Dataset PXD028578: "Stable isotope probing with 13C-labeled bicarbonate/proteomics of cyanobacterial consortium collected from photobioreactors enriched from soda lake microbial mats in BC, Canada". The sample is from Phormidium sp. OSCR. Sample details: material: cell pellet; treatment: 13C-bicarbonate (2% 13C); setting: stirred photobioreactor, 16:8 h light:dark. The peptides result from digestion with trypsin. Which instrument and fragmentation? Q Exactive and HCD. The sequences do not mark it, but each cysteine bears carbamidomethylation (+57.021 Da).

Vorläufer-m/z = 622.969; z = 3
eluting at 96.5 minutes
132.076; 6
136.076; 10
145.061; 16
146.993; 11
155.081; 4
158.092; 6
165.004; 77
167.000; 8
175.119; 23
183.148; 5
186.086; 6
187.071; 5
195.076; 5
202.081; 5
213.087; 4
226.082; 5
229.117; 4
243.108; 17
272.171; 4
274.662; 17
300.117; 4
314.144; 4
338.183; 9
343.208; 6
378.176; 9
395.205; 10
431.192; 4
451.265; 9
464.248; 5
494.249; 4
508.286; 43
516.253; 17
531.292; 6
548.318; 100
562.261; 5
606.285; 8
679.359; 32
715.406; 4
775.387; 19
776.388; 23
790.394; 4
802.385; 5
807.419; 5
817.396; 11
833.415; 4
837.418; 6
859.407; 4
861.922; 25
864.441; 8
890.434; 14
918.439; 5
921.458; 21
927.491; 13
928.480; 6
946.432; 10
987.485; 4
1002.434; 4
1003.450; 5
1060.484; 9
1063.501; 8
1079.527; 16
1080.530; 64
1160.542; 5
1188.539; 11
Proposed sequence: SGGGTRPGFEGGQMPLYR
Confidence in the match: 0.99
Other possibilities: nothing close
Molecular formula: C80H123N25O25S; Share of listed intensity explained: 51%; Cleavages seen: 13 of 17; Neutral mass: 1865.885 Da; Order not shown by the fragments: G4-R6, P7-F9
Ions assigned:
m/z 136.076: Imm-Y
m/z 145.061: b2
m/z 155.081: int. PG
m/z 158.092: y1-NH3
m/z 175.119: y1
m/z 186.086: int. GQ
m/z 187.071: int. EG
m/z 202.081: b3
m/z 243.108: int. GGQ
m/z 274.662: y4 2+
m/z 338.183: y2
m/z 431.192: int. PGFE
m/z 451.265: y3
m/z 516.253: b6
m/z 531.292: y4-NH3
m/z 548.318: y4
m/z 679.359: y5
m/z 790.394: y6-NH3
m/z 807.419: y6
m/z 817.396: b9
m/z 833.415: y15 2+
m/z 861.922: y16 2+
m/z 864.441: y7
m/z 890.434: y17 2+
m/z 918.439: a10
m/z 921.458: y8
m/z 946.432: b10
m/z 1003.450: b11
m/z 1060.484: b12
m/z 1160.542: a13
m/z 1188.539: b13